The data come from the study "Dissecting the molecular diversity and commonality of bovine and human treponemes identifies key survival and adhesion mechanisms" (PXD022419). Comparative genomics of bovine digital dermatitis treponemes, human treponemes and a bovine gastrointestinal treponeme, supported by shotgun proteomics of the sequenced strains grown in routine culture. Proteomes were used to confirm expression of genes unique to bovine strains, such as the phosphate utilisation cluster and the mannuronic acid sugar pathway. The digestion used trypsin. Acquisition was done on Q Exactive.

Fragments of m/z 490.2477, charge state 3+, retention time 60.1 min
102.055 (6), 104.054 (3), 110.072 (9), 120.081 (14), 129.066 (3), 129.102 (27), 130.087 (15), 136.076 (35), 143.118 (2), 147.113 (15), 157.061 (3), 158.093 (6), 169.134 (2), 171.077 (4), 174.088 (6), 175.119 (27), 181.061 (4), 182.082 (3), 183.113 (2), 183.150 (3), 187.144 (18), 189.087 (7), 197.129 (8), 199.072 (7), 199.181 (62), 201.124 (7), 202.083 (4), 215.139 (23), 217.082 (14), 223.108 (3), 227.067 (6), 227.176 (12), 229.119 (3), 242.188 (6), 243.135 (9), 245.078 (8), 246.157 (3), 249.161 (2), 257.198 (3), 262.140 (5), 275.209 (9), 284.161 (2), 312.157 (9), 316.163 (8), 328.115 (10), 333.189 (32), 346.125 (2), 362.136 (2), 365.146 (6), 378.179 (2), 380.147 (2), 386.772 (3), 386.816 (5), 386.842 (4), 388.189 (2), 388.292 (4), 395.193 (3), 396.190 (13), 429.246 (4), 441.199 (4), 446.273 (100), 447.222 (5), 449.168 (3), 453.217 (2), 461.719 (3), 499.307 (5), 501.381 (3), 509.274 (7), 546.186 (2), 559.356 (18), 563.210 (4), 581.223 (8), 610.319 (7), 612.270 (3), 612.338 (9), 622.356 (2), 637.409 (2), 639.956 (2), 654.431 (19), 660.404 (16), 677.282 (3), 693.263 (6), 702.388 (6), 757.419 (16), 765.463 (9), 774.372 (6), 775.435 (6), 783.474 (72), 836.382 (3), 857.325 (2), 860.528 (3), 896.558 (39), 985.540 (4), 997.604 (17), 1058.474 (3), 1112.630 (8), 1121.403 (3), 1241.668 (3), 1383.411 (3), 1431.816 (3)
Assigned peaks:
mz,ion
175.12,y1
246.16,y2
333.19,y3
446.27,y4
559.36,y5
660.40,y6
775.44,y7
202.08,b2
365.15,b3
581.22,b5
158.09,y1-NH3
316.16,y3-NH3
429.25,y4-NH3
757.42,y7-H2O
985.54,y9-H2O
449.17,b4-NH3
563.21,b5-H2O
677.28,b6-NH3
174.09,a2
362.14,internal YTD-H2O
380.15,internal YTD
136.08,imm(Y)
Best hit: NSYTDIDTILSAR [secure, 99%]
Molecular formula: C62H101N17O24 | Calculated mass: 1467.7205 Da | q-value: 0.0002 | Measured neutral mass: 1467.721 Da | Order not fixed by the main ion series: N1-S2, T4-D5